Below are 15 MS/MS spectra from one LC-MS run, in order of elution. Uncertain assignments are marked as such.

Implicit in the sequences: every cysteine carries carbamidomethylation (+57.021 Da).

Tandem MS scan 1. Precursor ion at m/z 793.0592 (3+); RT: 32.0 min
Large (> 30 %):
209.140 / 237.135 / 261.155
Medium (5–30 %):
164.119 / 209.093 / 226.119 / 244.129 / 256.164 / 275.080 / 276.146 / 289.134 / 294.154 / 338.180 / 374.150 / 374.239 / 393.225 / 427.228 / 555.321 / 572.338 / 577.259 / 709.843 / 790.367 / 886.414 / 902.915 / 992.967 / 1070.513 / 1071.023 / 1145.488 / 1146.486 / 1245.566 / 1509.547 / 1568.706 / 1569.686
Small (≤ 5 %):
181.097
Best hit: HVGVVGQCERPAQCPEPTINK with an M+1 precursor
Probability correct: 0.90
Other contenders: nothing close
Chemical formula: C99H162N32O32S2; Matched intensity: 69%; Protein: Sema domain-containing protein (DPMN_017319, A0A9D4S779); Position in protein: 419-439
Fragment annotation: 209.14: a2, 237.14: b2, 244.13: y2-NH3, 256.16: VGV internal, 261.16: y2, 276.15: b3-H2O, 294.15: b3, 374.24: y3, 393.23: b4, 555.32: y5-NH3, 572.34: y5, 709.84: b13++, 902.92: b16++, 992.97: b18-H2O++, 1070.51: y19++, 1071.02: y19++ isotope

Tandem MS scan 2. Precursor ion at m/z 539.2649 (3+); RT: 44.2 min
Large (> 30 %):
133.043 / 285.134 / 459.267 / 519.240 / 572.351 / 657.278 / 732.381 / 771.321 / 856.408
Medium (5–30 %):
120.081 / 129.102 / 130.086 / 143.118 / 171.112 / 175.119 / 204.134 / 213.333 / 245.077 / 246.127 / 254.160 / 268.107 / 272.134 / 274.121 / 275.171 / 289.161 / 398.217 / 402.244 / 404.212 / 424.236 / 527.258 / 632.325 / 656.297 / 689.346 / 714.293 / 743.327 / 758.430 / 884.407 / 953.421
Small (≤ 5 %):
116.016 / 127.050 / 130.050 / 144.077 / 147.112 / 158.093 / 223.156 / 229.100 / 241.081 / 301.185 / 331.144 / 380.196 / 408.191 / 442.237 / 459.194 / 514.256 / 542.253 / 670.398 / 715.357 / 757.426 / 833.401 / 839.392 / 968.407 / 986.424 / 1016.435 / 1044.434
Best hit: RPCQN(+0.98)GGICLGLNR
Probability correct: 0.98
Other contenders: nothing close
Chemical formula: C64H110N24O21S2; Matched intensity: 64%; Protein: Sushi, von Willebrand factor type A, EGF and pentraxin domain-containing protein 1 (DPMN_082738, A0A9D3Y9T2); Position in protein: 3566-3579
Fragment annotation: 133.04: immonium C(cam), 143.12: GI-CO internal, 158.09: y1-NH3, 171.11: GI internal, 175.12: y1, 246.13: IC-CO internal, 254.16: b2, 272.13: y2-NH3, 274.12: IC internal, 289.16: y2, 331.14: GIC internal, 402.24: y3, 442.24: y4-NH3, 459.27: y4, 514.26: a4, 542.25: b4, 572.35: y5, 657.28: b5, 714.29: b6, 715.36: y6-NH3, 732.38: y6, 743.33: a7, 771.32: b7, 856.41: a8, 884.41: b8, 1016.44: a9, 1044.43: b9

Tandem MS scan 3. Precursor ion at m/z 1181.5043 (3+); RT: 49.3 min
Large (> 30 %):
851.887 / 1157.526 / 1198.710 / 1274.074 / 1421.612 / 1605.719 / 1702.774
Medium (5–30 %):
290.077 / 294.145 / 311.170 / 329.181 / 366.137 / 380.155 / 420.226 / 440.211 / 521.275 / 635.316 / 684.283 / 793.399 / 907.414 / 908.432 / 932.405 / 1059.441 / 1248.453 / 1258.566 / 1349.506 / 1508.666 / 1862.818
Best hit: QTVENENNFCEGEKCPPSYTSYNSANTCLK with an M+1 precursor
Probability correct: 0.85
Other contenders: nothing close
Chemical formula: C146H221N41O56S3; Matched intensity: 64%; Protein: C-type lectin domain-containing protein (DPMN_135408, A0A9D4G1U8); Position in protein: 122-151
Fragment annotation: 311.17: b3-H2O, 329.18: b3, 420.23: y3, 440.21: b4-H2O, 521.28: y4, 635.32: y5, 684.28: b6-NH3, 851.89: y15++, 1059.44: b9-NH3, 1157.53: y10, 1258.57: y11, 1508.67: y13, 1605.72: y14, 1702.77: y15, 1862.82: y16

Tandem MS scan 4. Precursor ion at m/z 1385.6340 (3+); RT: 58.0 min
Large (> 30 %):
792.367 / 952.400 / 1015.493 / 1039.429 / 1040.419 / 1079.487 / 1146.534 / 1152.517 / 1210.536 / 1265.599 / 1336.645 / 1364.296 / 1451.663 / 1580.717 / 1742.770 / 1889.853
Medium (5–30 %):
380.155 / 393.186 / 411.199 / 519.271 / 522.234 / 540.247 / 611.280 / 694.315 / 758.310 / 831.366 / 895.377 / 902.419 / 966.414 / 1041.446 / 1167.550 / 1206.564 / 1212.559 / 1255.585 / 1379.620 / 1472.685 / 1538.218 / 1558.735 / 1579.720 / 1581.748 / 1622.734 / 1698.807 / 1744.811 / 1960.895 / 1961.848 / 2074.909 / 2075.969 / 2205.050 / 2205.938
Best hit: HSSVEAM(+15.99)HAIMPAKDAEKEN(+0.98)AFYQDALLSCGSEACLR with an M+1 precursor
Probability correct: 0.70
Other contenders: HSSVEAM(+15.99)HAIMPAKDAEKENAFYQDALLSCGSEACLR with an M+2 precursor [0.20]
The extra dalton could be deamidation or an isotope peak.
Protein: Vitellogenin domain-containing protein (DPMN_192633, A0A9D4BFA6); Position in protein: 372-408
Fragment annotation (top candidate): 393.19: b4-H2O, 411.20: b4, 519.27: y4, 522.23: b5-H2O, 540.25: b5, 611.28: b6, 694.32: b7-CH4SO, 758.31: b7, 792.37: y7, 895.38: b8, 902.42: b17-H2O++, 952.40: y8, 966.41: b9, 1015.49: b10-CH4SO, 1039.43: y9, 1079.49: b10, 1146.53: b11-CH4SO, 1152.52: y10, 1206.56: b22++, 1210.54: b11, 1265.60: y11, 1336.65: y12, 1379.62: p-NH3+++, 1451.66: y13, 1472.69: y26++, 1538.22: y27++, 1579.72: y14, 1580.72: y14 isotope, 1698.81: y30++, 1742.77: y15, 1889.85: y16, 1960.90: y17

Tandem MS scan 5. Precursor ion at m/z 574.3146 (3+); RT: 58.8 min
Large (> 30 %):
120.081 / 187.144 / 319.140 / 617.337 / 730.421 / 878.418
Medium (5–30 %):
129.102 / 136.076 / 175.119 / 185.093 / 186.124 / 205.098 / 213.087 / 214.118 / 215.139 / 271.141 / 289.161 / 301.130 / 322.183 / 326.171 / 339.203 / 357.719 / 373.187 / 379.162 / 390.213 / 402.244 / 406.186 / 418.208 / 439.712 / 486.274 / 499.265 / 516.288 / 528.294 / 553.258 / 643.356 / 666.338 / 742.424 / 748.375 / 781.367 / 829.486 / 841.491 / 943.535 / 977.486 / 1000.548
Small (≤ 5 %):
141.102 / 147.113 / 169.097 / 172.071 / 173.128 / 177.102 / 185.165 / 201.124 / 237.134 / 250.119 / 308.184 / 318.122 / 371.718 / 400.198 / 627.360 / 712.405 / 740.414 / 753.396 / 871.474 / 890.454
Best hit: TLKYHVVPDLFACR with an M+2 precursor
Probability correct: 0.90
Other contenders: nothing close
Chemical formula: C79H123N21O20S; Matched intensity: 40%
Fragment annotation: 120.08: immonium F, 136.08: immonium Y, 175.12: y1, 187.14: a2, 215.14: b2, 318.12: y2-NH3, 322.18: b5++, 326.17: PDL internal, 371.72: b6++, 400.20: YHV internal, 406.19: y3, 439.71: y7++, 499.27: YHVV internal, 528.29: KYHV internal, 553.26: y4, 643.36: b5, 666.34: y5, 742.42: b6, 781.37: y6, 841.49: b7, 878.42: y7, 977.49: y8

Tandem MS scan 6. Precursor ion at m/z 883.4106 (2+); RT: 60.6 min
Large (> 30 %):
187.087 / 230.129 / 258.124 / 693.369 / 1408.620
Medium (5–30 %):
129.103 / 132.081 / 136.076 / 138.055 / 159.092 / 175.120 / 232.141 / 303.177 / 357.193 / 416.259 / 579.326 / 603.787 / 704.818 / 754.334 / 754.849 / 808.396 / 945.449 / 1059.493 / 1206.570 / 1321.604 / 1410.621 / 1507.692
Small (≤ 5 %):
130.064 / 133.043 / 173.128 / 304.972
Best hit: AWVSDFNHDNYLAGR with an M+1 precursor
Probability correct: 0.99
Other contenders: nothing close
Chemical formula: C79H109N23O24; Matched intensity: 83%; Protein: Peptidase M20 dimerisation domain-containing protein (DPMN_000796, A0A9D4RS62); Position in protein: 381-395
Fragment annotation: 136.08: immonium Y, 159.09: immonium W, 175.12: y1, 230.13: a2, 232.14: y2, 258.12: b2, 303.18: y3, 357.19: b3, 416.26: y4, 579.33: y5, 603.79: y10++, 693.37: y6, 704.82: y12++, 808.40: y7, 945.45: y8, 1059.49: y9, 1206.57: y10, 1321.60: y11, 1408.62: y12, 1507.69: y13

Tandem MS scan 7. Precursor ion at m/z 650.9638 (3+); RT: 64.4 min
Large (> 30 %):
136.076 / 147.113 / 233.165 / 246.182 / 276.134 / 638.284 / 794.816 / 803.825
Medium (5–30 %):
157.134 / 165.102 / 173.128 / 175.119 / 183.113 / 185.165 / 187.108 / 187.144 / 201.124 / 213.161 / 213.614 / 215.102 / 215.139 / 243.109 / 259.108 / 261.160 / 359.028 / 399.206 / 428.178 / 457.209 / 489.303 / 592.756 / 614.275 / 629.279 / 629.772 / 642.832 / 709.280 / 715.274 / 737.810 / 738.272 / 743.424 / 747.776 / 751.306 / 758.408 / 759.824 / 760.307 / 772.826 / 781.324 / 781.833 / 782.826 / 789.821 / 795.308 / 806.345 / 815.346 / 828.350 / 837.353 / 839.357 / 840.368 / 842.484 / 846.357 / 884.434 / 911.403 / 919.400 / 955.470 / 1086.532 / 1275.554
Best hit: IFQATDGGIENDYGSVVK, carrying a calcium ion in place of two protons (+37.947 Da) at an undetermined site
Probability correct: 0.40
Other contenders: nothing close
Fragment annotation: 136.08: immonium Y, 147.11: y1, 173.13: y3++, 187.11: SV internal, 233.17: a2, 246.18: y2, 261.16: b2, 276.13: FQ internal, 489.30: y5, 629.28: y12-H2O++, 629.77: y12-NH3++, 638.28: y12++, 737.81: y14-NH3++, 772.83: y15-H2O++, 781.83: y15++, 837.35: y16-NH3++, 1275.55: y12

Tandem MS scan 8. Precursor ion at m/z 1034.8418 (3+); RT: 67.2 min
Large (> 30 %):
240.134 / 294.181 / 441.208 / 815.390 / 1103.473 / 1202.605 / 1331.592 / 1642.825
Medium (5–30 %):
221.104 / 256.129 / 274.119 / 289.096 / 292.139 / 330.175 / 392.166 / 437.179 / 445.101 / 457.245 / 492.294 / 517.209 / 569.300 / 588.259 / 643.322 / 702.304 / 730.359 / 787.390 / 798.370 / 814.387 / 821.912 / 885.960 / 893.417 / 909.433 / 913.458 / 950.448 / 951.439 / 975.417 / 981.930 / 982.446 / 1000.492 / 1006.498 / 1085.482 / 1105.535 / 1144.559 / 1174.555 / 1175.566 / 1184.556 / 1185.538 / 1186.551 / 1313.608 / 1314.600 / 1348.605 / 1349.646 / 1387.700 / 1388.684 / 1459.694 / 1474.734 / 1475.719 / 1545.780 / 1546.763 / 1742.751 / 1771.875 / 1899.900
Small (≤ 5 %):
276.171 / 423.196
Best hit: ALRPALNKNGAASNSRTPGTVM(+15.99)FDDPTGDI
Probability correct: 0.30
Other contenders: nothing close
Fragment annotation: 492.29: b5-NH3, 1349.65: b26++, 1459.69: y28++

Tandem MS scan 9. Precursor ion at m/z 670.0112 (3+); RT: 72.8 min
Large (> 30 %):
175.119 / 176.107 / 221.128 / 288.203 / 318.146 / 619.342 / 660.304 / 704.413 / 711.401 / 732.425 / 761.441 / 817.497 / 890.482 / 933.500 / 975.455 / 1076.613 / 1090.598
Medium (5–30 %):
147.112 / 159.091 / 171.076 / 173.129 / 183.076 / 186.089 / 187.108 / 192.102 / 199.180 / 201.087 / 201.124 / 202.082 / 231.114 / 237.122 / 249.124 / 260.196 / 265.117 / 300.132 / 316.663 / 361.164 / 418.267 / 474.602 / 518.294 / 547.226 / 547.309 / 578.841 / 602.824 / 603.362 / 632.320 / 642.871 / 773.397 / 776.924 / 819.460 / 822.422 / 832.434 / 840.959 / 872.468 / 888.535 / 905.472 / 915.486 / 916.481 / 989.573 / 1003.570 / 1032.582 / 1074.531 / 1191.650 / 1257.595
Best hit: TRECILSDVNSLTTELR with an M+1 precursor
Probability correct: 0.99
Other contenders: nothing close
Chemical formula: C82H143N25O31S; Matched intensity: 30%; Protein: Uncharacterized protein (DPMN_025763, A0A9D4LS31); Position in protein: 492-508
Fragment annotation: 175.12: y1, 288.20: y2, 518.29: y4, 547.23: b4, 619.34: y5, 732.43: y6, 773.40: b6, 819.46: y7, 915.49: y8-H2O, 916.48: y8-NH3, 933.50: y8, 975.46: b8, 1074.53: b9, 1257.60: b11-H2O

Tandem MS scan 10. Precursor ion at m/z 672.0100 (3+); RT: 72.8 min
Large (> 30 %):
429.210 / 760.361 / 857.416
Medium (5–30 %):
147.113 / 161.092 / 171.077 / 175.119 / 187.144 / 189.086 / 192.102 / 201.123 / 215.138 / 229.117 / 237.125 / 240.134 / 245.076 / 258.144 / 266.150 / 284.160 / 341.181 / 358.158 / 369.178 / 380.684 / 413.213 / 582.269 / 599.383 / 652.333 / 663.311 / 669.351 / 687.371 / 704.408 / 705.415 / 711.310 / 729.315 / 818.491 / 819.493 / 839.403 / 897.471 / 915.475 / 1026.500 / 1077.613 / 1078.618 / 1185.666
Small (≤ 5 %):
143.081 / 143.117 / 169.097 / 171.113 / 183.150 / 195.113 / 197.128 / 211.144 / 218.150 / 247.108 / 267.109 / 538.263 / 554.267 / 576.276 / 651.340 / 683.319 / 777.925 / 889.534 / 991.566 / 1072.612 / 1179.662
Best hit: QSGISTLLDEIPPSYHEK
Probability correct: 0.40
Other contenders: nothing close
Fragment annotation: 143.12: GI-CO internal, 147.11: y1, 161.09: ST-CO internal, 171.08: ST-H2O internal, 171.11: GI internal, 183.15: IP-CO internal, 187.14: TL-CO internal, 189.09: ST internal, 195.11: PP internal, 197.13: TL-H2O internal, 201.12: IS internal, 211.14: IP internal, 215.14: TL internal, 229.12: LD internal, 245.08: DE internal, 258.14: y2-H2O, 267.11: HE internal, 358.16: LDE internal, 369.18: b4-NH3, 380.68: y6++, 413.21: y3, 429.21: y7++, 576.28: y4, 582.27: PPSYH internal, 663.31: y5, 669.35: b7-H2O, 687.37: b7, 711.31: PPSYHE internal, 760.36: y6, 839.40: y7-H2O, 857.42: y7, 897.47: b9-H2O, 915.48: b9, 1026.50: b10-H2O

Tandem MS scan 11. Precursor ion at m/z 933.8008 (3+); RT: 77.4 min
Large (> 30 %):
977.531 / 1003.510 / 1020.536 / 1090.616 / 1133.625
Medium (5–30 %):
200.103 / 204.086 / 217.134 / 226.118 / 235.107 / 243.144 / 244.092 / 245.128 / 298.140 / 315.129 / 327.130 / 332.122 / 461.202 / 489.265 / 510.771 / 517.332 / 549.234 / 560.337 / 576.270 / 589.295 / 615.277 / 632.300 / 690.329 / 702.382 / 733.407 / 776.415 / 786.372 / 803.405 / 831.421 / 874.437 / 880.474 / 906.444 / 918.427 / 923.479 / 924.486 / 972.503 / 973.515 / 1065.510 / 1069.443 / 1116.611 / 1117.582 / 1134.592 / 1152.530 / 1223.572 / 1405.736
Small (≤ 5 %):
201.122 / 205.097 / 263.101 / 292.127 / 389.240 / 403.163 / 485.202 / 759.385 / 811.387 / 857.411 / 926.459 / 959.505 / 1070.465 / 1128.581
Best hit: GFNKENIDFSAQDTVLPFSEK(+43.01)LEK
Probability correct: 0.85
Other contenders: nothing close
Chemical formula: C125H191N31O42; Matched intensity: 52%; Protein: Uncharacterized protein (DPMN_108189, A0A9D4QKP6); Position in protein: 946-969
Fragment annotation: 200.10: AQ internal, 201.12: TV internal, 205.10: b2, 217.13: PF-CO internal, 235.11: FS internal, 243.14: NK internal, 244.09: EN internal, 245.13: PF internal, 263.10: DF internal, 315.13: AQD internal, 389.24: y3, 461.20: PFSE internal, 510.77: y8++, 560.34: y4, 576.27: b5, 632.30: PFSEK(+43.01) internal, 690.33: b6, 759.39: y6-NH3, 776.42: y6, 786.37: b7-NH3, 803.41: b7, 906.44: y7-NH3, 918.43: b8, 923.48: y7, 1003.51: y8-NH3, 1020.54: y8, 1065.51: b9, 1116.61: y9-NH3, 1133.63: y9, 1152.53: b10, 1223.57: b11

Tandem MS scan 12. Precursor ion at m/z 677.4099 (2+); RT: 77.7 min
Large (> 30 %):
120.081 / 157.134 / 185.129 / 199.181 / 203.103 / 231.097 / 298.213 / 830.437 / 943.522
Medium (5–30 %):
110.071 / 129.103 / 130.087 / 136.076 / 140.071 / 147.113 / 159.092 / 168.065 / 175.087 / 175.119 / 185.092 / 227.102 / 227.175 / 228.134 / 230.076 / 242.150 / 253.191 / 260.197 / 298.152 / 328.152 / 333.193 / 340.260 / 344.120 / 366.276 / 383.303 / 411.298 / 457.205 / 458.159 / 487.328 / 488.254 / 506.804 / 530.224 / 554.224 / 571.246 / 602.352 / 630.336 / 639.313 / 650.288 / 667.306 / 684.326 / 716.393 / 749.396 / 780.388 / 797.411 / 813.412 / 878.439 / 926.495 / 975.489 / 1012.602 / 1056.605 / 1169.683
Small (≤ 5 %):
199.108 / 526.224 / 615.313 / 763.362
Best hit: ALLLLNNN(+0.98)NILK
Probability correct: 0.85
Other contenders: ALLLLNNNN(+0.98)ILK [0.10]
Same sequence; the site is what is uncertain.
Chemical formula: C61H108N16O18; Matched intensity: 58%; Protein: NTR domain-containing protein (DPMN_128611, A0A9D4JWL6); Position in protein: 59-70
Fragment annotation (top candidate): 129.10: y1-H2O, 130.09: y1-NH3, 147.11: y1, 157.13: a2, 185.13: b2, 199.18: LL-CO internal, 227.18: LL internal, 228.13: LN internal, 230.08: NN(+0.98) internal, 260.20: y2, 298.21: b3, 340.26: LLL internal, 344.12: NNN(+0.98) internal, 383.30: a4, 411.30: b4, 457.21: LNNN(+0.98) internal, 458.16: NNN(+0.98)N internal, 487.33: y4, 602.35: y5, 716.39: y6, 813.41: y7-NH3, 830.44: y7, 926.50: y8-NH3, 943.52: y8, 1056.61: y9, 1169.68: y10

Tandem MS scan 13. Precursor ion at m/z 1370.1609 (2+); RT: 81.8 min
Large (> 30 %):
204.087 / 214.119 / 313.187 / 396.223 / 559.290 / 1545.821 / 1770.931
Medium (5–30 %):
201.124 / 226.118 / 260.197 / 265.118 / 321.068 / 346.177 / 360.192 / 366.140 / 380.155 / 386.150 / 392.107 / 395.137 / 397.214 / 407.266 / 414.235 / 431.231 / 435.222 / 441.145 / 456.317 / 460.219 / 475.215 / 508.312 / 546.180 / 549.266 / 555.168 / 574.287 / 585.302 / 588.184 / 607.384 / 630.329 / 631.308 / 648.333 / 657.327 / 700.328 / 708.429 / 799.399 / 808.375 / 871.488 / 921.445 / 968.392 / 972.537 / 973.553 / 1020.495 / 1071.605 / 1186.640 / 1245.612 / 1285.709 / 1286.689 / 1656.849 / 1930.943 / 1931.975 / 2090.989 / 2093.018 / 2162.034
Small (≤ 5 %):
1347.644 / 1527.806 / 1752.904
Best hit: NVVTYACCPQPYVDVTYTVTFIK with an M+1 precursor
Probability correct: 0.99
Other contenders: nothing close
Chemical formula: C125H188N28O37S2; Matched intensity: 78%; Protein: Neurotransmitter-gated ion-channel ligand-binding domain-containing protein (DPMN_084152, A0A9D3YCL8); Position in protein: 203-225
Fragment annotation: 201.12: VT internal, 214.12: b2, 226.12: PQ internal, 260.20: y2, 265.12: TY internal, 313.19: b3, 321.07: CC internal, 360.19: PYV internal, 386.15: CPQ internal, 392.11: ACC internal, 395.14: YAC internal, 396.22: b4-H2O, 397.21: b4-NH3, 407.27: y3, 414.24: b4, 435.22: VTYA internal, 475.22: PYVD internal, 508.31: y4, 546.18: CCPQ internal, 555.17: YACC internal, 559.29: b5-H2O, 574.29: PYVDV internal, 585.30: PQPYV internal, 607.38: y5, 630.33: b6-H2O, 631.31: b6-NH3, 648.33: b6, 700.33: PQPYVD internal, 708.43: y6, 808.38: b7, 871.49: y7, 968.39: b8, 972.54: y8, 1071.61: y9, 1186.64: y10, 1285.71: y11, 1527.81: y13-H2O, 1545.82: y13, 1656.85: y14-NH3, 1752.90: y15-H2O, 1770.93: y15, 1930.94: y16, 2090.99: y17, 2162.03: y18

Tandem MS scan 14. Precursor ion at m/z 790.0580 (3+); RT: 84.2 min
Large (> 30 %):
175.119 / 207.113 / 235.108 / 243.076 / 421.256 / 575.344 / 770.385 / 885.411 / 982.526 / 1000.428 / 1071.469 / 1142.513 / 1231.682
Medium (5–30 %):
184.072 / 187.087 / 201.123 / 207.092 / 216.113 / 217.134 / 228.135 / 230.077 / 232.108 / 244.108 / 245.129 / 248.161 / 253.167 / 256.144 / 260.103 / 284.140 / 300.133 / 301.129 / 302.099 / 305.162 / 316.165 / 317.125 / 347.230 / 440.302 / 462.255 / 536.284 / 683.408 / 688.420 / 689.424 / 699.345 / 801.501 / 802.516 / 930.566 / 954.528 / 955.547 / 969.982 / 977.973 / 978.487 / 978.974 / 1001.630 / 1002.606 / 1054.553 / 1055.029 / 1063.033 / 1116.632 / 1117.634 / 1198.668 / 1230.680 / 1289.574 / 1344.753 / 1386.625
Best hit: GWGIIRPW(+15.99)PFAADDAYDVFR
Probability correct: 0.55
Other contenders: GWGIIRP(+15.99)WPFAADDAYDVFR [0.10]; GW(+15.99)GIIRPWPFAADDAYDVFR [0.10]
Same sequence; the site is what is uncertain.
Fragment annotation (top candidate): 175.12: y1, 207.11: AY-CO internal, 216.11: a2, 217.13: PF-CO internal, 235.11: AY internal, 244.11: b2, 245.13: PF internal, 300.13: PW(+15.99) internal, 301.13: b3, 302.10: ADD internal, 305.16: y2-NH3, 316.17: PFA internal, 421.26: y3, 536.28: y4, 683.41: b6, 699.35: y5, 770.39: y6, 885.41: y7, 954.53: a8, 977.97: y16++, 982.53: b8, 1000.43: y8, 1063.03: y18++, 1071.47: y9, 1142.51: y10, 1289.57: y11, 1386.63: y12

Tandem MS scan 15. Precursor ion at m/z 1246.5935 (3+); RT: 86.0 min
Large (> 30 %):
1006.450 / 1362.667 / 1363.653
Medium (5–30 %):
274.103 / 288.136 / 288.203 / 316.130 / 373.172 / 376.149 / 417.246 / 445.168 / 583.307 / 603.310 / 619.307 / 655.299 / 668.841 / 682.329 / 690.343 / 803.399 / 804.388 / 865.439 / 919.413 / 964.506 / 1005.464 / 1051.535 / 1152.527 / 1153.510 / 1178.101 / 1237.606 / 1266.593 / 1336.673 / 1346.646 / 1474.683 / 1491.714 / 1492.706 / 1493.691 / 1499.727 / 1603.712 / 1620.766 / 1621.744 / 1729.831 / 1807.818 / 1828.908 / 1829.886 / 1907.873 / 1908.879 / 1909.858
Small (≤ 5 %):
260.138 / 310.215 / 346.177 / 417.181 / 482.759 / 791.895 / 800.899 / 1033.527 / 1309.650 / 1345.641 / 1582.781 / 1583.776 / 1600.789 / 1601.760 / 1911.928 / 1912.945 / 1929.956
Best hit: CFHPLPIVSADVYTEVTWEEPLFSDNSGEELR with an M+1 precursor
Probability correct: 0.99
Other contenders: nothing close
Chemical formula: C168H246N40O55S; Matched intensity: 81%; Protein: Sushi, von Willebrand factor type A, EGF and pentraxin domain-containing protein 1 (DPMN_082738, A0A9D3Y9T2); Position in protein: 653-684
Fragment annotation: 260.14: TW-CO internal, 274.10: SAD internal, 288.14: TW internal, 288.20: y2, 310.22: PIV internal, 316.13: WE internal, 373.17: VSAD internal, 417.18: TWE internal, 417.25: y3, 445.17: b3, 482.76: b8++, 583.31: PIVSAD internal, 603.31: y5, 619.31: b11++, 655.30: b5, 668.84: b12++, 682.33: y12++, 690.34: y6, 791.90: b14-H2O++, 800.90: b14++, 804.39: y7, 865.44: b7, 919.41: y8, 964.51: b8, 1006.45: y9, 1033.53: b9-H2O, 1051.54: b9, 1153.51: y10, 1237.61: b11, 1266.59: y11, 1336.67: b12, 1345.64: y12-H2O, 1346.65: y12-H2O isotope, 1363.65: y12, 1474.68: y13-H2O, 1492.71: y13, 1499.73: b13, 1582.78: b14-H2O, 1583.78: b14-H2O isotope, 1600.79: b14, 1603.71: y14-H2O, 1621.74: y14, 1729.83: b15, 1807.82: y15, 1828.91: b16, 1908.88: y16, 1911.93: b17-H2O, 1912.95: b17-H2O isotope, 1929.96: b17

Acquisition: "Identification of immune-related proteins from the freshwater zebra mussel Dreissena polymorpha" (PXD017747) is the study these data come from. The origin of the sample is Dreissena polymorpha. Peptides were produced with trypsin as the protease. Data acquired on Q Exactive HF.